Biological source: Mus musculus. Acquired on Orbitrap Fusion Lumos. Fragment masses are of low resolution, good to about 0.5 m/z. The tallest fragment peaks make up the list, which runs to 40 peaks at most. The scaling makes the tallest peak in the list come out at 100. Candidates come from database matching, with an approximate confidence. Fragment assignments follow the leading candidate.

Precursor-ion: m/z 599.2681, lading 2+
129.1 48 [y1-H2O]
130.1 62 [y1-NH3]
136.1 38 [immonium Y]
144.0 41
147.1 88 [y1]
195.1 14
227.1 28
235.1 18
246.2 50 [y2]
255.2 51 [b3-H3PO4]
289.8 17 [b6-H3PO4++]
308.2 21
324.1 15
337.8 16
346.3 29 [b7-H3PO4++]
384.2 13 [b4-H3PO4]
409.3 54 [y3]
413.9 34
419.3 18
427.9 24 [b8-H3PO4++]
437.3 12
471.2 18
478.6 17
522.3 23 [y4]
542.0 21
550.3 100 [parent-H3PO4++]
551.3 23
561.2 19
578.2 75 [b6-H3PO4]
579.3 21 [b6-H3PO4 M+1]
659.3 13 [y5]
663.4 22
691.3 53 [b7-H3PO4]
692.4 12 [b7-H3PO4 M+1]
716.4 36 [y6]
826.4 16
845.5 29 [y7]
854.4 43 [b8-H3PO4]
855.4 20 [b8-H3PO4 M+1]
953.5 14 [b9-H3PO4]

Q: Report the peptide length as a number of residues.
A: 10 amino acid residues.

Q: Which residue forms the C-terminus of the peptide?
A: Lysine, i.e. K.

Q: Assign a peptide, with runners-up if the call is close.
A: GS[Phospho]QEGHIYVK (99%)

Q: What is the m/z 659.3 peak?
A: m/z 659.3, ion y5, the last 5 residues (HIYVK), charge 1+.

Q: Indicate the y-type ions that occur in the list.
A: y1, y2, y3, y4, y5, y6 and y7.

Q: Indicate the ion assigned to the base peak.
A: The ion at m/z 550.3 is parent-H3PO4++, corresponding to the whole peptide after loss of phosphoric acid.

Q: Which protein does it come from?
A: Opalin (Opalin, Q7M750), residues 99 to 108.